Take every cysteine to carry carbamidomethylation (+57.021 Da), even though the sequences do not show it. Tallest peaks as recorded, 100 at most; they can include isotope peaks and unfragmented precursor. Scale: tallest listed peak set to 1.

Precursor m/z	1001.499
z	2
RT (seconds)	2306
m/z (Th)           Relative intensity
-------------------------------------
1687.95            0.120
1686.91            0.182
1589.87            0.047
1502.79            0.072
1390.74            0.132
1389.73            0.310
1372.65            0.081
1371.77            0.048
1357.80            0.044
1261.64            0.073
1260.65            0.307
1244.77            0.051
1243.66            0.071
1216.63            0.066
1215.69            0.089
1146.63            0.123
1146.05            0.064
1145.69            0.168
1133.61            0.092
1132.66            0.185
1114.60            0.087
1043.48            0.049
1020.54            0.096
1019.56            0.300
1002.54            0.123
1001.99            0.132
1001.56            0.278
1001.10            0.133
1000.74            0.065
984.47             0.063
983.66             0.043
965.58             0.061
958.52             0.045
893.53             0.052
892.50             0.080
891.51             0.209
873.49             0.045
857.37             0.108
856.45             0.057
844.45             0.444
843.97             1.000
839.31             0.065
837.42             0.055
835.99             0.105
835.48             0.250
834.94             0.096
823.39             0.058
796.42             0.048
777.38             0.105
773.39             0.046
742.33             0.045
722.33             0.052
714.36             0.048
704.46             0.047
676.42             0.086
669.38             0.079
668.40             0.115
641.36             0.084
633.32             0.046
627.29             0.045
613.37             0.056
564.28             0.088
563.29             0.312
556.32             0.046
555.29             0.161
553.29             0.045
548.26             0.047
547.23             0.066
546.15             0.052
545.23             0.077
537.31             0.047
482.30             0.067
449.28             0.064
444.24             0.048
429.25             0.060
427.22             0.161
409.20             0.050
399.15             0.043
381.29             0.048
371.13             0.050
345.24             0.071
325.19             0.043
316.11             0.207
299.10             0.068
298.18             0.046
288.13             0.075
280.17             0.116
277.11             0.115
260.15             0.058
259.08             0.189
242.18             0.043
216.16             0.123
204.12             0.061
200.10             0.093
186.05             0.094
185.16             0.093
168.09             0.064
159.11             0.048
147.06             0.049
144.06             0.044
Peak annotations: y1 = 147.06, a2 = 288.13, b2-H2O = 298.18, b2-NH3 = 299.10, b2 = 316.11, y3-NH3 = 345.24, y4 = 449.28, b4-H2O = 482.30, y5-H2O = 545.23, y5 = 563.29, y5 iso1 = 564.28, b5 = 613.37, y6 = 676.42, a6 = 714.36, b6 = 742.33, y7 = 777.38, y15-H2O++ = 834.94, y15++ = 843.97, y8-H2O = 873.49, y8 = 891.51, y8 iso1 = 892.50, b8-H2O = 965.58, b8 = 983.66, y9 = 1019.56, y9 iso1 = 1020.54, y10-H2O = 1114.60, y10 = 1132.66, y10 iso1 = 1133.61, y11-NH3 = 1243.66, y11-NH3 iso1 = 1244.77, y11 = 1260.65, y11 iso1 = 1261.64, y12-H2O = 1371.77, y12-NH3 = 1372.65, y12 = 1389.73, y12 iso1 = 1390.74, y13 = 1502.79, y14 = 1589.87, y15 = 1686.91, y15 iso1 = 1687.95
Putative IDs:
* WEPSIEQIQNTINSNTK | 99%
Mods: none
Formula: C86H136N24O31
Backbone bonds with an ion: 13 of 16
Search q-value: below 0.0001
From protein: Aminotransferase (Nmar_0546, A9A229)
Organism: Nitrosopumilus maritimus
Stretches of unproven order: W1-E2, S14-T16

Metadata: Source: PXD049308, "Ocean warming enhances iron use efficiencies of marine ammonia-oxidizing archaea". The sample material stems from Nitrosopumilus maritimus SCM1. Experimental condition: strain: SCM1; material: whole cells; medium: trace metal clean medium with 1 mM ammonia. Enzyme: trypsin. Tandem mass spectra were obtained on Orbitrap Fusion. Low-resolution MS/MS; allow 0.5 m/z on fragment masses.